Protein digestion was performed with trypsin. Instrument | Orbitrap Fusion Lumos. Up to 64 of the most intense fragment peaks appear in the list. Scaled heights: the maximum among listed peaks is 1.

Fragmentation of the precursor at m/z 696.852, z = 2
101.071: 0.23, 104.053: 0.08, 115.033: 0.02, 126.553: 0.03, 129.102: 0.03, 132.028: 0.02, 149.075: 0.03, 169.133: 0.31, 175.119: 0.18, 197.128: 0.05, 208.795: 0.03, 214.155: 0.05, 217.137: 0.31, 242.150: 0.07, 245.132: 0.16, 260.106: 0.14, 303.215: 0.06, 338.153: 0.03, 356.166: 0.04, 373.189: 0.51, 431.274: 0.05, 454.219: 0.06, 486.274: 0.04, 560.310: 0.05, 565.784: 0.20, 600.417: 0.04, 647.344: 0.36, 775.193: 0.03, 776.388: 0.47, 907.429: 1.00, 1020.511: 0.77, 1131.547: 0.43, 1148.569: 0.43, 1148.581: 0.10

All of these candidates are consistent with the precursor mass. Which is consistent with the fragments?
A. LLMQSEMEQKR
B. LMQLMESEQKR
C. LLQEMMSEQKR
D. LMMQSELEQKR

B; LMQLMESEQKR.

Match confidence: near certain, 99%
Assignments: [(907.429, "y7"), (1020.511, "y8"), (373.189, "b3"), (776.388, "y6"), (1148.569, "y9"), (1131.547, "y9-NH3"), (647.344, "y5"), (217.137, "a2"), (101.071, "immonium Q"), (565.784, "y9-H2O^2+"), (175.119, "y1"), (245.132, "b2"), (260.106, "int. MQ"), (104.053, "immonium M"), (242.150, "int. QL"), (303.215, "y2"), (454.219, "y7^2+"), (560.310, "y4"), (431.274, "y3"), (214.155, "int. QL-CO"), (356.166, "b3-NH3"), (486.274, "b4")]